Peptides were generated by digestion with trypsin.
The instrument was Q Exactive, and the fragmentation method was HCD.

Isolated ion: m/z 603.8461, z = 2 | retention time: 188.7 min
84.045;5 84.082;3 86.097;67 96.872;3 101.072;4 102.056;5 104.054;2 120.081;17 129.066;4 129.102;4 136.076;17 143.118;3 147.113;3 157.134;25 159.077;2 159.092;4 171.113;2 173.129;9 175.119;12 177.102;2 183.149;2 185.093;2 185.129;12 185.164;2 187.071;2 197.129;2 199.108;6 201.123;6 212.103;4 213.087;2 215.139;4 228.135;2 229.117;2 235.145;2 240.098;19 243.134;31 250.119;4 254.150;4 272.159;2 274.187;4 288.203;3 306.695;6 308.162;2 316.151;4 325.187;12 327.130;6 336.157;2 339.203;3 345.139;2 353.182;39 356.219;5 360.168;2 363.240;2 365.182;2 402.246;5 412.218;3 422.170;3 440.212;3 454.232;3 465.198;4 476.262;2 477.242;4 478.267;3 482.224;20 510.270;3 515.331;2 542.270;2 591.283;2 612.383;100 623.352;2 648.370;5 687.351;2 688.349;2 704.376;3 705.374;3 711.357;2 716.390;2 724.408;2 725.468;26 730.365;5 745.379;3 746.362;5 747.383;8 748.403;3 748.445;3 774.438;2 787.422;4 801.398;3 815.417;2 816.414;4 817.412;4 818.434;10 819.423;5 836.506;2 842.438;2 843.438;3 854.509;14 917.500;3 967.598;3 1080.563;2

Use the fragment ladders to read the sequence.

Converting the precursor at m/z 603.8461 (2+) to neutral mass gives 1205.678 Da.

y ions read from the C-terminal end; the starting point is water plus a proton (19.018):
y1 175.119: +156.101 = R
y2 274.187: +99.068 = V
y3 402.246: +128.059 = Q
y4 515.331: +113.085 = L/I
y5 612.383: +97.052 = P
y6 725.468: +113.085 = L/I
y7 854.509: +129.041 = E
y8 967.598: +113.089 = L/I
From the final y ion to the whole peptide (MH+): 239.09 = a stretch of undetermined residues

The b series is read from the N-terminus and starts from a proton (1.007):
b? 240.098: +239.091 = a stretch of undetermined residues
b? 353.182: +113.084 = L/I
b? 482.224: +129.042 = E

From these steps alone: <gap 239.091>LELPLQVR. Mass does not tell L from I, so L stands for either.

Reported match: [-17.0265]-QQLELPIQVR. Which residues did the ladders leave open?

239.091 = [-17.0265]-QQ (calculated 239.091)
Its calculated mass is 1205.677 Da, and the precursor gives 1205.678.

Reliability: confident, 99%
Identified fragments:
* 84.045 = a1
* 86.097 = imm L/I
* 101.072 = imm Q
* 102.056 = imm E
* 175.119 = y1
* 212.103 = a2
* 215.139 = LE-CO internal
* 228.135 = QV internal
* 240.098 = b2
* 243.134 = LE internal
* 274.187 = y2
* 306.695 = y5++
* 325.187 = a3
* 336.157 = b3-NH3
* 339.203 = PIQ internal
* 353.182 = b3
* 356.219 = LEL internal
* 363.240 = y6++
* 402.246 = y3
* 454.232 = a4
* 465.198 = b4-NH3
* 482.224 = b4
* 515.331 = y4
* 612.383 = y5
* 725.468 = y6
* 836.506 = y7-H2O
* 854.509 = y7
* 967.598 = y8